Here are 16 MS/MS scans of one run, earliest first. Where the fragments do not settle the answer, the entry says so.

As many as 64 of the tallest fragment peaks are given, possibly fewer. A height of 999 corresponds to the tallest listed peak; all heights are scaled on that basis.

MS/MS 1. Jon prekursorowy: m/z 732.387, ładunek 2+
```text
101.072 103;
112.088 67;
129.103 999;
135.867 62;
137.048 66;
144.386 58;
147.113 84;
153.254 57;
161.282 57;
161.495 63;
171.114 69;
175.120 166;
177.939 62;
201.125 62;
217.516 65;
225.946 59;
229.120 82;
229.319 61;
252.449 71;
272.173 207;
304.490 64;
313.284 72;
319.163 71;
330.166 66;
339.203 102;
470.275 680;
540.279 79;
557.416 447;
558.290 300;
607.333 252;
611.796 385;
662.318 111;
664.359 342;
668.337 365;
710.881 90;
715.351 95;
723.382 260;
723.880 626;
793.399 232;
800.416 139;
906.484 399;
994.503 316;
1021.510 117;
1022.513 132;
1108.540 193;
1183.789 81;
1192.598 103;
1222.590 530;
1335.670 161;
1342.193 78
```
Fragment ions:
y1: 175.120
y2: 272.173
y4: 470.275
y5: 607.333
y6: 664.359
y7: 793.399
y8: 906.484
y9: 1021.510
b3: 330.166
b11: 1192.598
parent-H2O++: 723.382
immonium R-NH3: 112.088
y9 isotope: 1022.513
Putative peptide: TIDLDLEGHPTPR
Confidence: 0.75
Other possibilities: none in contention

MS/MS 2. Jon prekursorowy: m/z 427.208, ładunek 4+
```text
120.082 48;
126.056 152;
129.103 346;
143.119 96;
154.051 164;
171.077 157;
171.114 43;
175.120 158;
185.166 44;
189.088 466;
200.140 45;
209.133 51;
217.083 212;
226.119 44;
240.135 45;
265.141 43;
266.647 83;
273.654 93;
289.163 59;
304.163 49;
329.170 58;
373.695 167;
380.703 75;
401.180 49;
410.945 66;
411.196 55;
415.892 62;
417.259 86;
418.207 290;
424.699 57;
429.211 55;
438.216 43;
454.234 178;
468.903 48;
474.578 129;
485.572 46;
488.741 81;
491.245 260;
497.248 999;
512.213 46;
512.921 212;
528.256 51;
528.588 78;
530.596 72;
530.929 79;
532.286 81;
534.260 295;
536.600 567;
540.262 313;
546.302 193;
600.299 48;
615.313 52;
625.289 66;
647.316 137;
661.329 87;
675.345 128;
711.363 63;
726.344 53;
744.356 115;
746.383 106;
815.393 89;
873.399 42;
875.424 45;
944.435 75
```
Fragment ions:
y1: 175.120
y2: 304.163
y3: 418.207
y4: 546.302
y4++: 273.654
y5: 675.345
y6: 746.383
y6++: 373.695
y7: 875.424
y7++: 438.216
y8++: 488.741
y10+++: 415.892
y11+++: 454.234
y12+++: 497.248
y13+++: 540.262
b2: 217.083
y3-NH3: 401.180
y4-NH3++: 265.141
y5-H2O++: 329.170
y7-H2O++: 429.211
a2: 189.088
Putative peptide: SEEN[Deamidated]RITEAEKNER
Confidence: 0.85
Other possibilities: SEENR[Deamidated]ITEAEKNER 0.10
Localization is not certain.
Chemical formula: C67H112N22O30; Calculated monoisotopic mass: 1704.7915 Da; Matched intensity: 46%; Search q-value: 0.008; Residues the ladder does not order: R5-I6

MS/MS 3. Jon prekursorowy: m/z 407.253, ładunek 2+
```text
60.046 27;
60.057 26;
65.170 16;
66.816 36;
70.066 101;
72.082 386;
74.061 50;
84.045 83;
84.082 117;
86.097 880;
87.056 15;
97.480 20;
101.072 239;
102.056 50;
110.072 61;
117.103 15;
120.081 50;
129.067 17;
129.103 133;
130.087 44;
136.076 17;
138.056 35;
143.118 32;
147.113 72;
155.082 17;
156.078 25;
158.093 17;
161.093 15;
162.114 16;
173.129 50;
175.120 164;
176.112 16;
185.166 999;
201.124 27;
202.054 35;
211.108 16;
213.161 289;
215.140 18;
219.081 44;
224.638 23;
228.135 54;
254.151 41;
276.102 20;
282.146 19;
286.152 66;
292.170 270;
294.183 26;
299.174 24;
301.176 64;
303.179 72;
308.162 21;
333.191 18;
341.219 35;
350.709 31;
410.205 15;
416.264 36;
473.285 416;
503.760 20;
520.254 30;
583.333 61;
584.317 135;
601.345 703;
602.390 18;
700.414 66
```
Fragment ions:
y1: 175.120
y2: 303.179
y3: 416.264
y4: 473.285
y5: 601.345
y5++: 301.176
y6: 700.414
y6++: 350.709
b2: 213.161
b3: 341.219
y1-NH3: 158.093
y2-NH3: 286.152
y5-NH3: 584.317
a2: 185.166
int(VQ): 228.135
int(QGL): 299.174
immonium V: 72.082
immonium Q-NH3: 84.045
immonium L/I: 86.097
immonium Q: 101.072
Putative peptide: LVQGLQR
Confidence: 0.99
Other possibilities: none in contention
Chemical formula: C35H64N12O10; Calculated monoisotopic mass: 812.4868 Da; Matched intensity: 73%; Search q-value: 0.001; Residues the ladder does not order: none

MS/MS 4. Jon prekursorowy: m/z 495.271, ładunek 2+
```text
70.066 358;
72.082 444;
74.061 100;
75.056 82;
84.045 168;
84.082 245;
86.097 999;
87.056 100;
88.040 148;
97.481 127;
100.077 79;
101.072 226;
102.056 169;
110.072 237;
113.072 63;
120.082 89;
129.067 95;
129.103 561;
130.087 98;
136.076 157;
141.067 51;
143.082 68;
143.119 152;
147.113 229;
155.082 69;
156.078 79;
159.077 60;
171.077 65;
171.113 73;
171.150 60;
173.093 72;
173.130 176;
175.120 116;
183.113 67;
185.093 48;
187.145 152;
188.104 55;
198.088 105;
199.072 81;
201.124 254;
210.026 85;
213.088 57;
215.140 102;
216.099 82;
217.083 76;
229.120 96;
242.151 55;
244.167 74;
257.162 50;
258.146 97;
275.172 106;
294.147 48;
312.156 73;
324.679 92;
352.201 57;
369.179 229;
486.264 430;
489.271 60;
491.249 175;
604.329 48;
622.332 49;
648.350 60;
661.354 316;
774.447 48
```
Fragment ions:
y1: 147.113
y2: 275.172
y4: 491.249
y5: 604.329
y6: 661.354
b2: 216.099
y1-H2O: 129.103
y1-NH3: 130.087
y2-H2O: 257.162
y2-NH3: 258.146
b2-H2O: 198.088
b2-NH3: 199.072
b3-NH3: 312.156
b4-NH3: 369.179
a1: 101.072
a2: 188.104
parent-H2O++: 486.264
immonium E-H2O: 84.045
immonium K-NH3: 84.082
immonium L/I: 86.097
immonium E: 102.056
Putative peptide: QSIGLSEQK
Confidence: 0.99
Other possibilities: none in contention
Chemical formula: C41H72N12O16; Calculated monoisotopic mass: 988.5189 Da; Matched intensity: 50%; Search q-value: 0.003; Residues the ladder does not order: Q1-S2, S6-E7

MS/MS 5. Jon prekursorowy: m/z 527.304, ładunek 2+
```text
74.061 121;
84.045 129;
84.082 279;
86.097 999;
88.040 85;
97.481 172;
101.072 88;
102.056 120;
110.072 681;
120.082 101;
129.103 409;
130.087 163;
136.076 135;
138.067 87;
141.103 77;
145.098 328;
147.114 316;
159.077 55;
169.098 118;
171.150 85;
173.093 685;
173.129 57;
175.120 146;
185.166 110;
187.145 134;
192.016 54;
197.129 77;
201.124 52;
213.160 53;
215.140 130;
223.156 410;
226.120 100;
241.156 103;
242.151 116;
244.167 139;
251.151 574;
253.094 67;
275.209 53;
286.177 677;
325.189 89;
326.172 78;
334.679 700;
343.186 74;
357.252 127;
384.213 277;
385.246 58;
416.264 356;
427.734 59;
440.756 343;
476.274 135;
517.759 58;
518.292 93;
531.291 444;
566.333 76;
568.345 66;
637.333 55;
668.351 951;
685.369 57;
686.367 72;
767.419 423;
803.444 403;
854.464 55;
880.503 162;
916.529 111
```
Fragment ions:
y1: 147.114
y2: 275.209
y6: 803.444
y7: 916.529
b2: 251.151
y1-H2O: 129.103
y1-NH3: 130.087
a2: 223.156
parent-H2O++: 518.292
immonium E-H2O: 84.045
immonium K-NH3: 84.082
immonium L/I: 86.097
immonium E: 102.056
immonium H: 110.072
Putative peptide: HLWEVNKK
Confidence: 0.45
Other possibilities: none in contention

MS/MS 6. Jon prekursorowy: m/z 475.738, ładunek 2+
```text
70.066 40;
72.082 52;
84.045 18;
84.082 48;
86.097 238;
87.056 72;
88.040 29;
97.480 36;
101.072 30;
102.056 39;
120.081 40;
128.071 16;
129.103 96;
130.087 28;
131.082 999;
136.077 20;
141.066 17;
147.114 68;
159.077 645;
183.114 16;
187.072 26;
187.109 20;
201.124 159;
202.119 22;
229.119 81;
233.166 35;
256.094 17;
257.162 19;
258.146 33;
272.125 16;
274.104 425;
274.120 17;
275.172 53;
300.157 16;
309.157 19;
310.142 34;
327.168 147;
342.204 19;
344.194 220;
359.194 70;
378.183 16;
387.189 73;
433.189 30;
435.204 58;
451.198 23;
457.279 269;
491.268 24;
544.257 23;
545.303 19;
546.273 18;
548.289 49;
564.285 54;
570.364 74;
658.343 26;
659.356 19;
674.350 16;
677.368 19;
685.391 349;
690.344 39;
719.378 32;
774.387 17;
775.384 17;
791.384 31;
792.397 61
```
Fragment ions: no assignments
Putative peptide: unassigned

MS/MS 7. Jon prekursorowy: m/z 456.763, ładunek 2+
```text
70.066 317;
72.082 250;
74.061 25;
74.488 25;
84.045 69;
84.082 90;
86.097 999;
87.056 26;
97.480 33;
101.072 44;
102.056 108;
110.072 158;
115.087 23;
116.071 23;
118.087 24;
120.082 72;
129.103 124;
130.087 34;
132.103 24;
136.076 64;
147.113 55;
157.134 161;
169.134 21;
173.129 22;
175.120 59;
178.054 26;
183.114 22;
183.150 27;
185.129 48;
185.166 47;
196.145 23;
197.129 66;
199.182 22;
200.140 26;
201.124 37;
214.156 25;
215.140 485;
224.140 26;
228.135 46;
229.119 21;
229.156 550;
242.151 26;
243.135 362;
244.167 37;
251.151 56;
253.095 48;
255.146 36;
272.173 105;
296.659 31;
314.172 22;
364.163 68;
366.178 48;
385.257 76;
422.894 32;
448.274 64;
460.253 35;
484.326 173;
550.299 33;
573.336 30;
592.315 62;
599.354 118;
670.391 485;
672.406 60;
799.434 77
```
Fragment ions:
y1: 175.120
y2: 272.173
y3: 385.257
y4: 484.326
y5: 599.354
y6: 670.391
y7: 799.434
b2: 243.135
b3: 314.172
y2-NH3: 255.146
a2: 215.140
immonium P: 70.066
immonium V: 72.082
immonium E-H2O: 84.045
immonium L/I: 86.097
immonium E: 102.056
Putative peptide: LEADVLPR
Confidence: 0.99
Other possibilities: none in contention
Chemical formula: C40H69N11O13; Calculated monoisotopic mass: 911.5076 Da; Matched intensity: 58%; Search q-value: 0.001; Residues the ladder does not order: none

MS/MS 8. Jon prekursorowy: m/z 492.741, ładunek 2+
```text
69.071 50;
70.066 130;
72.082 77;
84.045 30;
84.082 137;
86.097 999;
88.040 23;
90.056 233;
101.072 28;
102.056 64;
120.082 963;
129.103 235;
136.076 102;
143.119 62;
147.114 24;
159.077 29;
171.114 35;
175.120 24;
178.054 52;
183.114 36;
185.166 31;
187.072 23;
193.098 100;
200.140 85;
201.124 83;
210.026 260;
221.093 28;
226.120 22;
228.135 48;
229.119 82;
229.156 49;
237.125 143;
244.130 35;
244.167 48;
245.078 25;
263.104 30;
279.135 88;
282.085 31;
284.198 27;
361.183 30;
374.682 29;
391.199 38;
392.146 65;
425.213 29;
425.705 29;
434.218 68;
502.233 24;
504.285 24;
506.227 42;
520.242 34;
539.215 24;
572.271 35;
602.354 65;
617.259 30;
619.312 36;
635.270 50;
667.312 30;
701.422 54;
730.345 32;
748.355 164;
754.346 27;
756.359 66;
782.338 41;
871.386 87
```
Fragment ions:
y1: 90.056
y2: 237.125
y6: 756.359
y7: 871.386
b2: 229.119
b4: 504.285
b5: 619.312
b6: 748.355
b6++: 374.682
b4-NH3++: 244.130
b6-H2O: 730.345
a2: 201.124
int(DE): 245.078
int(FD): 263.104
int(DKF): 391.199
int(FDE): 392.146
int(DKFD): 506.227
int(KFDE): 520.242
int(FDEF): 539.215
immonium E-H2O: 84.045
immonium K-NH3: 84.082
immonium L/I: 86.097
immonium D: 88.040
immonium E: 102.056
immonium F: 120.082
Putative peptide: IDKFDEFA
Confidence: 0.99
Other possibilities: none in contention
Chemical formula: C46H65N9O15; Calculated monoisotopic mass: 983.4600 Da; Matched intensity: 61%; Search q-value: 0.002; Residues the ladder does not order: K3-F4

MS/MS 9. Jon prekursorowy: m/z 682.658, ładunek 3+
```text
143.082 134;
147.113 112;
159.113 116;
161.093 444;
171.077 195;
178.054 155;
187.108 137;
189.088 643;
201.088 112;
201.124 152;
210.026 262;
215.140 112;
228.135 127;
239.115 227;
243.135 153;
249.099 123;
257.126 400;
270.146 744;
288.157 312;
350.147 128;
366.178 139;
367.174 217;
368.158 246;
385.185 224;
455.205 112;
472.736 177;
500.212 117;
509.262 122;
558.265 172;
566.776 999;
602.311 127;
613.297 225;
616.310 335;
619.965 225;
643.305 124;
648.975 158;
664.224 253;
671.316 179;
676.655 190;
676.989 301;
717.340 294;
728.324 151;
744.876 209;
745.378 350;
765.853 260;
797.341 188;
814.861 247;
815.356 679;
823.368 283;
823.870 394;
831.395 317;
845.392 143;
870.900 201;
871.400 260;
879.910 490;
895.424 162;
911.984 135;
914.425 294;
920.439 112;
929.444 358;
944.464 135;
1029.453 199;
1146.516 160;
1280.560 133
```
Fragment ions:
y2: 257.126
y3: 385.185
y4: 500.212
y5: 613.297
y6: 728.324
y7: 815.356
y8: 914.425
y9: 1029.453
y11: 1280.560
y13++: 765.853
y14++: 823.368
y15++: 879.910
y16++: 929.444
y16+++: 619.965
y17+++: 648.975
b2: 189.088
b3: 288.157
b9++: 509.262
b10++: 566.776
b11++: 616.310
b13++: 717.340
b15++: 831.395
b16++: 895.424
y2-H2O: 239.115
y3-H2O: 367.174
y3-NH3: 368.158
y7-H2O: 797.341
y14-NH3++: 814.861
y15-H2O++: 870.900
y15-NH3++: 871.400
y16-H2O++: 920.439
b2-H2O: 171.077
b3-H2O: 270.146
b10-NH3++: 558.265
a2: 161.093
parent-H2O+++: 676.655
parent-NH3+++: 676.989
int(SV-CO): 159.113
int(SV): 187.108
int(IN): 228.135
int(IDH): 366.178
y14++ isotope: 823.870
Putative peptide: TSVIDHINHDVSDLDQHT
Confidence: 0.99
Other possibilities: none in contention
Chemical formula: C85H132N26O33; Calculated monoisotopic mass: 2044.9450 Da; Matched intensity: 77%; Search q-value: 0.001; Residues the ladder does not order: H6-I7, N8-H9, H17-T18

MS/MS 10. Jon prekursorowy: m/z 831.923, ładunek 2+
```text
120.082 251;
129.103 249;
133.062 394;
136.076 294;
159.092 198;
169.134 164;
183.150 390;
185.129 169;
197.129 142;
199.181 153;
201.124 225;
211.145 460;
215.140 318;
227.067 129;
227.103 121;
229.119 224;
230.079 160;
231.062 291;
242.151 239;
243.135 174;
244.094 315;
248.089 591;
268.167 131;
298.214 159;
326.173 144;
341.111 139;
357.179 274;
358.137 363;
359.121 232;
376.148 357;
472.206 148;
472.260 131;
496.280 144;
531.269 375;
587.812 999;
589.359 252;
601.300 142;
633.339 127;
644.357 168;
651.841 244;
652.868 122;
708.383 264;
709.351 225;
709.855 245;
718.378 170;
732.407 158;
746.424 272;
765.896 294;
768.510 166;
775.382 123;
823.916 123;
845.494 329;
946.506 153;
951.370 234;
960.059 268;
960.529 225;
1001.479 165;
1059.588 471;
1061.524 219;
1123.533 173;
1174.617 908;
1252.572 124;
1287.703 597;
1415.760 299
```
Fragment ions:
y1: 133.062
y2: 248.089
y3: 376.148
y14++: 775.382
b2: 211.145
b5: 496.280
b7: 746.424
b8: 845.494
b9: 960.529
b10: 1059.588
b11: 1174.617
b11++: 587.812
b12: 1287.703
b12++: 644.357
b13: 1415.760
b13++: 708.383
b14++: 765.896
y2-H2O: 230.079
y2-NH3: 231.062
y3-H2O: 358.137
y3-NH3: 359.121
y4-NH3: 472.206
a2: 183.150
int(ID-CO): 201.124
int(ID): 229.119
int(LQ): 242.151
int(QD): 244.094
int(PID): 326.173
int(DLQ): 357.179
int(PIDGLH): 633.339
Putative peptide: IPIDGLHVDVDLQDN
Confidence: 0.98
Other possibilities: none in contention
Chemical formula: C72H115N19O26; Calculated monoisotopic mass: 1661.8261 Da; Matched intensity: 61%; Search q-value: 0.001; Residues the ladder does not order: I3-G5, L6-H7

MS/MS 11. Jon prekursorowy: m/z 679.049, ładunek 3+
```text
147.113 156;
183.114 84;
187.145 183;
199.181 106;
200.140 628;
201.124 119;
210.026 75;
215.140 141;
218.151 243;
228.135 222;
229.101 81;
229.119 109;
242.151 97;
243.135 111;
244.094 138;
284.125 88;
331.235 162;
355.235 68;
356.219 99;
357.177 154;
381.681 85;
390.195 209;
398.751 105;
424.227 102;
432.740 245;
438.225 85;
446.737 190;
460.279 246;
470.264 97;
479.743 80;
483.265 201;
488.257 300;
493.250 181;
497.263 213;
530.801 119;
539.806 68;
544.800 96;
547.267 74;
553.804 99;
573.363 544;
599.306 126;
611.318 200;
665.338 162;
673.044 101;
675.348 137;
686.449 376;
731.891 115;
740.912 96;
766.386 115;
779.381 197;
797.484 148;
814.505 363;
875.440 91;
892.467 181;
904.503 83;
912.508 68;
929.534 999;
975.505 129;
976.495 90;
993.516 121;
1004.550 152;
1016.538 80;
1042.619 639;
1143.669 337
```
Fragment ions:
y1: 147.113
y2: 218.151
y3: 331.235
y4: 460.279
y5: 573.363
y6: 686.449
y7: 814.505
y8: 929.534
y9: 1042.619
y10: 1143.669
y16++: 904.503
b2: 228.135
b6: 665.338
b7: 779.381
b7++: 390.195
b8: 892.467
b8++: 446.737
b9: 993.516
b9++: 497.263
b10++: 553.804
b11++: 611.318
b12++: 675.348
b13++: 731.891
y2-NH3: 201.124
y7-NH3: 797.484
y7-H2O++: 398.751
y8-NH3: 912.508
b7-NH3++: 381.681
b8-NH3: 875.440
b8-NH3++: 438.225
b9-H2O: 975.505
b9-NH3: 976.495
b9-H2O++: 488.257
b10-H2O++: 544.800
a2: 200.140
parent-H2O+++: 673.044
int(LT-CO): 187.145
int(LT): 215.140
int(LD): 229.119
int(QI): 242.151
int(IE): 243.135
int(DQ): 244.094
int(QII): 355.235
int(IIE): 356.219
int(LDQ): 357.177
int(LDQI): 470.264
Putative peptide: NIKHN[Deamidated]GNLTLDQIIEIAK
Confidence: 0.85
Other possibilities: none in contention
Chemical formula: C89H151N25O29; Calculated monoisotopic mass: 2034.1110 Da; Matched intensity: 82%; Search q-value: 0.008; Residues the ladder does not order: N1-I2, K3-G6

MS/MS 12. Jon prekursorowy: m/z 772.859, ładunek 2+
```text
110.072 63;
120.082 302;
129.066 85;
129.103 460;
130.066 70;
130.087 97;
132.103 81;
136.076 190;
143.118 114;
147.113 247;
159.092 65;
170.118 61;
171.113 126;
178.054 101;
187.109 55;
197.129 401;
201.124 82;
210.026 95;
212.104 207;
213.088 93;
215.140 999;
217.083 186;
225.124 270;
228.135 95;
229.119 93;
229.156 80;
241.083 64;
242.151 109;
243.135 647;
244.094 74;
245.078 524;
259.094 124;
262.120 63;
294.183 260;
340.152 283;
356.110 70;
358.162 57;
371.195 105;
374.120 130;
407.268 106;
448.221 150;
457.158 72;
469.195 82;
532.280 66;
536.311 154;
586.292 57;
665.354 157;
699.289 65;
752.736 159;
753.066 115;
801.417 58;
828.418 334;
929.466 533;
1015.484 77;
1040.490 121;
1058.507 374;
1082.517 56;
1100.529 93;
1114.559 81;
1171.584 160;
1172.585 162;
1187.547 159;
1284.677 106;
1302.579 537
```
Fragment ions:
y1: 147.113
y2: 294.183
y3: 407.268
y4: 536.311
y5: 665.354
y6: 828.418
y7: 929.466
y8: 1058.507
y9: 1187.547
y10: 1302.579
b2: 243.135
b3: 358.162
y1-H2O: 129.103
y1-NH3: 130.087
y8-H2O: 1040.490
b2-H2O: 225.124
b3-H2O: 340.152
b4-H2O: 469.195
b6-H2O: 699.289
a2: 215.140
int(ID-CO): 201.124
int(DE-CO): 217.083
int(ID): 229.119
int(EE-H2O): 241.083
int(DE): 245.078
int(EE): 259.094
int(DEE-H2O): 356.110
int(DEE): 374.120
immonium F: 120.082
immonium Y: 136.076
Putative peptide: EIDEETYEELFK
Confidence: 0.99
Other possibilities: none in contention
Chemical formula: C69H101N13O27; Calculated monoisotopic mass: 1543.6930 Da; Matched intensity: 68%; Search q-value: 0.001; Residues the ladder does not order: E1-I2

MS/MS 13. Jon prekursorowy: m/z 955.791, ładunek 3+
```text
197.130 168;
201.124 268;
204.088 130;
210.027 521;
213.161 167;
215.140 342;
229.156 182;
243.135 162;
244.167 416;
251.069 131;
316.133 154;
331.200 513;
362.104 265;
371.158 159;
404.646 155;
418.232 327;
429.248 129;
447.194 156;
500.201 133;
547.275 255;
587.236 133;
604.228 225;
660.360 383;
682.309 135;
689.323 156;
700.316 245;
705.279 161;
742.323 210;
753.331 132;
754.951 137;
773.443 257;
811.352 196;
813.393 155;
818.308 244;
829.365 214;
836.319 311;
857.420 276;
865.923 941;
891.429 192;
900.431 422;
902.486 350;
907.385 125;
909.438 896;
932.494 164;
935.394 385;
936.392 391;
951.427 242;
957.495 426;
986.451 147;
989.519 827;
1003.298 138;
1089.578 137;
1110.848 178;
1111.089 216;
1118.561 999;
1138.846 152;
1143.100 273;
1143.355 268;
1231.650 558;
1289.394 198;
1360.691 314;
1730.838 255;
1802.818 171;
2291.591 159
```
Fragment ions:
y2: 244.167
y3: 331.200
y10: 1118.561
y11: 1231.650
y12: 1360.691
y16: 1730.838
y16++: 865.923
y17++: 909.438
y17-H2O++: 900.431
a2: 201.124
int(PDGT): 371.158
int(PDGTE): 500.201
Putative peptide: IDDLETM[Oxidation]VISPDGTELDSEIIETSPK at M+2
Confidence: 0.80
Other possibilities: none in contention

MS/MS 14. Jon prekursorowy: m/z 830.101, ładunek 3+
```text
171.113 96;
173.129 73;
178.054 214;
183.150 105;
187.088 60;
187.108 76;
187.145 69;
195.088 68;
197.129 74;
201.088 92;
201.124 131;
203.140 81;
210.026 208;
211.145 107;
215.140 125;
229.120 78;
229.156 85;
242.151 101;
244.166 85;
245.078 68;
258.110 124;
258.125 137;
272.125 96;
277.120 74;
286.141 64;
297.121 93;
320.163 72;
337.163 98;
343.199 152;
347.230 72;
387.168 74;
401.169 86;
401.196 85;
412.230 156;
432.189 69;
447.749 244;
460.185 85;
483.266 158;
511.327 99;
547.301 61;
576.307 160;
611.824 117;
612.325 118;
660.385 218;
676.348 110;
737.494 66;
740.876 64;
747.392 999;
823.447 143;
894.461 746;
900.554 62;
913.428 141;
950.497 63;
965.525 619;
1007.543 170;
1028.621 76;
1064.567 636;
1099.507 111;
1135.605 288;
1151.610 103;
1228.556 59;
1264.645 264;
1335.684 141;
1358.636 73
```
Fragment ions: no assignments
Putative peptide: not identified

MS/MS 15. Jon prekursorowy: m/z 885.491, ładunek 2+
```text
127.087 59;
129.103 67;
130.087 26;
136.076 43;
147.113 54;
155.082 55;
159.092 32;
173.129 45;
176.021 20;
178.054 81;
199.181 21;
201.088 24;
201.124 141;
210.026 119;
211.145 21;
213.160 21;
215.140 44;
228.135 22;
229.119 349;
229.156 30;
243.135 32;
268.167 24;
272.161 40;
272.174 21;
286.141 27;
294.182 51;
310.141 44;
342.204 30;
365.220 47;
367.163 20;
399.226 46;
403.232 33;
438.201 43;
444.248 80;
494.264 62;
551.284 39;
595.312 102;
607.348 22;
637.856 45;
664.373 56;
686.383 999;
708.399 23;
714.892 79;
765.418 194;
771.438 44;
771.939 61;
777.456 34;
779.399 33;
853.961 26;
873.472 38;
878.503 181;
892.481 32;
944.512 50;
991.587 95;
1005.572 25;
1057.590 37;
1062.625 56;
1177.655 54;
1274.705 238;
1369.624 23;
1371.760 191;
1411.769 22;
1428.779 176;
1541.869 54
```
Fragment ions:
y1: 147.113
y2: 294.182
y3: 365.220
y4: 494.264
y5: 595.312
y6: 708.399
y7: 765.418
y8: 878.503
y9: 991.587
y10: 1062.625
y11: 1177.655
y12: 1274.705
y12++: 637.856
y13: 1371.760
y13++: 686.383
y14: 1428.779
y14++: 714.892
y15: 1541.869
y15++: 771.438
b2: 229.119
b3: 342.204
b4: 399.226
b8: 779.399
b9: 892.481
b10: 1005.572
y1-H2O: 129.103
y1-NH3: 130.087
a2: 201.124
int(GP-CO): 127.087
int(GP): 155.082
int(EA): 201.088
int(IT): 215.140
int(EL): 243.135
int(LGP): 268.167
int(GIT): 272.161
int(PPD): 310.141
int(GPPD): 367.163
int(PPDAIL): 607.348
y15++ isotope: 771.939
Putative peptide: VELGPPDAILGITEAFK
Confidence: 0.99
Other possibilities: none in contention
Chemical formula: C82H132N18O25; Calculated monoisotopic mass: 1768.9611 Da; Matched intensity: 80%; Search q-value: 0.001; Residues the ladder does not order: V1-E2

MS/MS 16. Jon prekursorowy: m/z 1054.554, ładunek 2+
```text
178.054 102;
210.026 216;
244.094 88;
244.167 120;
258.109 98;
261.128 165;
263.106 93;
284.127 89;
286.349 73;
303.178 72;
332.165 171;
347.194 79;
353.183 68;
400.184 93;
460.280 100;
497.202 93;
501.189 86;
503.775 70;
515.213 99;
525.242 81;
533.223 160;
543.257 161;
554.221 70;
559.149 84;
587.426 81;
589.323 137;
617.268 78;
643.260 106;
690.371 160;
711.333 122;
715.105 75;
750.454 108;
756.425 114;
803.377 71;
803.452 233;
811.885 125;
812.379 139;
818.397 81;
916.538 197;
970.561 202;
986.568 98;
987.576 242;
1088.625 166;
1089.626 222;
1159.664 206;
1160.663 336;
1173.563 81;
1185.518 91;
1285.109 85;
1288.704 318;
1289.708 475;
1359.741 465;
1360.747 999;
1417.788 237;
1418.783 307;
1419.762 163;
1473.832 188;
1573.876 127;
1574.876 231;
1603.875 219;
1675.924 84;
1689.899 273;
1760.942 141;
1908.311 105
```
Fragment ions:
y3: 347.194
y4: 460.280
y5: 589.323
y6: 690.371
y7: 803.452
y8: 916.538
y9: 987.576
y10: 1088.625
y11: 1159.664
y12: 1288.704
y13: 1359.741
y15: 1573.876
b6: 533.223
b9: 818.397
b3-H2O: 258.109
b5-H2O: 400.184
b6-H2O: 515.213
y10 isotope: 1089.626
y11 isotope: 1160.663
y12 isotope: 1289.708
y13 isotope: 1360.747
y15 isotope: 1574.876
Putative peptide: TSSAADTLAEATALLTELEAK at M+2
Confidence: 0.99
Other possibilities: none in contention
Chemical formula: C89H152N22O36; Calculated monoisotopic mass: 2105.0740 Da; Matched intensity: 50%; Residues the ladder does not order: T1-D6, T7-L8, E19-K21

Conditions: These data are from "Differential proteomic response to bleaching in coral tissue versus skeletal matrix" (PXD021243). Recorded for this sample: organism: Montipora capitata; material: skeletal matrix; treatment: non-bleached. Proteolysis: trypsin. Peptides were fragmented with HCD and the spectra were recorded on Q Exactive.